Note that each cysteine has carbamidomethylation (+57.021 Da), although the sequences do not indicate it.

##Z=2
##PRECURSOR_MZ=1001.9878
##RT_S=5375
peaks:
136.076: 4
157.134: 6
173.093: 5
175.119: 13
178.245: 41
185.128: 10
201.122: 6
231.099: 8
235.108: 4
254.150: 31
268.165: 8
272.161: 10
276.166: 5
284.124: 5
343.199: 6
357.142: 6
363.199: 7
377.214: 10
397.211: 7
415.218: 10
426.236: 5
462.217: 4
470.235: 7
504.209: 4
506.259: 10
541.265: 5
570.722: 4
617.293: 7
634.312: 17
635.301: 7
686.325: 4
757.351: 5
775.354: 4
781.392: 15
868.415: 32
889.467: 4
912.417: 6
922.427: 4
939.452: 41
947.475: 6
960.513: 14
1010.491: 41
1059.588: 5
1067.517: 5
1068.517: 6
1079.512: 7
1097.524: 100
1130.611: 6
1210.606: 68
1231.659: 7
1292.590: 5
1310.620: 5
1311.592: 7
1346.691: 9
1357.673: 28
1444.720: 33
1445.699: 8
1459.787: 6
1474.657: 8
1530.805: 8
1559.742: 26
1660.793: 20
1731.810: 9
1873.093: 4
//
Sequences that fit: {"ASLATDSFLSAASFQETTR": "99%"}
Molecular formula: C86H135N23O32; Calculated mass: 2001.9643 Da; Precursor mass error: -1.6 ppm; Bonds covered: 16 of 18; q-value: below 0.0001
Fragment ions: 175.12: y1, 276.17: y2, 377.21: y3, 506.26: y4, 634.31: y5, 781.39: y6, 868.42: y7, 939.45: y8, 1010.49: y9, 1097.52: y10, 1210.61: y11, 1357.67: y12, 1444.72: y13, 1559.74: y14, 1660.79: y15, 1731.81: y16, 272.16: b3, 343.20: b4, 617.29: y5-NH3, 922.43: y8-NH3, 1079.51: y10-H2O, 254.15: b3-H2O, 426.24: b5-H2O, 541.27: b6-H2O, 775.35: b8-H2O, 157.13: int LA-CO, 173.09: int AT, 185.13: int LA, 201.12: int SL, 231.10: int ET, 235.11: int SF

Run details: Sample origin: Moorella thermoacetica ATCC 39073. Protease: trypsin. The peptide ions were fragmented by HCD; the mass spectrometer was Orbitrap Fusion Lumos.